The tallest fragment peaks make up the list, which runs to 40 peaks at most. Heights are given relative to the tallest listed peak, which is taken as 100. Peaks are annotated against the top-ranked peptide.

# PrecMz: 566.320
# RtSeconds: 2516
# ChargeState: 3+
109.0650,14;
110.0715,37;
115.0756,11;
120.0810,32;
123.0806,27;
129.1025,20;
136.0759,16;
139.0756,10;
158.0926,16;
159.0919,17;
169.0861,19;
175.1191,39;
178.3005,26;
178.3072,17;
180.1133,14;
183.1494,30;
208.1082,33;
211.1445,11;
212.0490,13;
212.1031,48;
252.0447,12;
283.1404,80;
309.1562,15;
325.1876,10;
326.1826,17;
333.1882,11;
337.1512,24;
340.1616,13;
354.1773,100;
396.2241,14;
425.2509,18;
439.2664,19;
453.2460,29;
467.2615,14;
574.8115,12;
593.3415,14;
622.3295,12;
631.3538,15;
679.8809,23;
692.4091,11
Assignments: 175.12 -> y1 +R; 333.19 -> y3 +AS; 593.34 -> y5 +FI; 692.41 -> y6 +V; 574.81 -> y10^2; 631.35 -> y11^2 +L; 679.88 -> y12^2 +P; 158.09 -> y1-NH3; 208.11 -> b2-H2O; 325.19 -> internal PLN; 120.08 -> Imm-F
Assignment: QPLPLNGREVFIASR (prob. 0.99)
Modified residues: none
Molecular formula: C76H125N23O21
Bond coverage: 7 of 14
Protein match: Carbonic anhydrase (O3P69_006338, A0AAW0U2T6)
Position in protein: 436-450
Species: Scylla paramamosain
Measured neutral mass: 1695.938 Da

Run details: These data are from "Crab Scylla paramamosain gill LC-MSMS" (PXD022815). Sample: Scylla paramamosain. Peptides were produced with trypsin as the protease. Instrument and fragmentation method: Orbitrap Fusion Lumos, HCD.